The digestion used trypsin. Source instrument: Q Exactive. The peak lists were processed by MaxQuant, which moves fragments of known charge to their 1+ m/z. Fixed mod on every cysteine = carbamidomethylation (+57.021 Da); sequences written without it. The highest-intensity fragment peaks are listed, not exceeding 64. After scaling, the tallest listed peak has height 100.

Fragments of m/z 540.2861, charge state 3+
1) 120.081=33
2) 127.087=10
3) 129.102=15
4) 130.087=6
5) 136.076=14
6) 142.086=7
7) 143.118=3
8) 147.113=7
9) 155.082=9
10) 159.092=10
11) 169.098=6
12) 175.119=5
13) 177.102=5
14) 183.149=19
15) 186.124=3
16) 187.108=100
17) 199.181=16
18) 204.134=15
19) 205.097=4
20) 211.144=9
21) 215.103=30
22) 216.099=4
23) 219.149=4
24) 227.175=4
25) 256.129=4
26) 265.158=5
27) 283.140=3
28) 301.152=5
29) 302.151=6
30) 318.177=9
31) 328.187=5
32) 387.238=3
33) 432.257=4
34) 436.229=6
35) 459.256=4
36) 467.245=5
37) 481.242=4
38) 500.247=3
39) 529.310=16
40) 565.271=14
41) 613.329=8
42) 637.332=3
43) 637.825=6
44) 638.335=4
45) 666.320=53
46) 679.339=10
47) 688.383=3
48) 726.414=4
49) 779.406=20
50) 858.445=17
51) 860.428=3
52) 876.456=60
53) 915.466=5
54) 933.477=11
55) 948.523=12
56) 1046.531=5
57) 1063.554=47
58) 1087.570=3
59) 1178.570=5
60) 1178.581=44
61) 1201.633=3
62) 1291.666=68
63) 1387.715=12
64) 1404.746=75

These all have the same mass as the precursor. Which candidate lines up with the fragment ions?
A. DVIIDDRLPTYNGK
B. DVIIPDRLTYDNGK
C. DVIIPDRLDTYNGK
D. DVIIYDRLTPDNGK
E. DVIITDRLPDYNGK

The peptide is DVIIDDRLPTYNGK (A).

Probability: 99%
Peak assignments:
187.108	a2
1404.746	y12
1291.666	y11
1063.554	y9
1178.581	y10
215.103	b2
183.149	int. LP-CO
199.181	int. II-CO
204.134	y2
129.102	y1-H2O
136.076	immonium Y
1387.715	y12-NH3
948.523	y8
679.339	y6
318.177	y3
211.144	int. LP
147.113	y1
637.825	y11-NH3^2
130.087	y1-NH3
328.187	b3
1046.531	y9-NH3
301.152	y3-NH3
481.242	y4
227.175	int. II
637.332	y11-H2O^2
186.124	y2-H2O
500.247	int. IDDR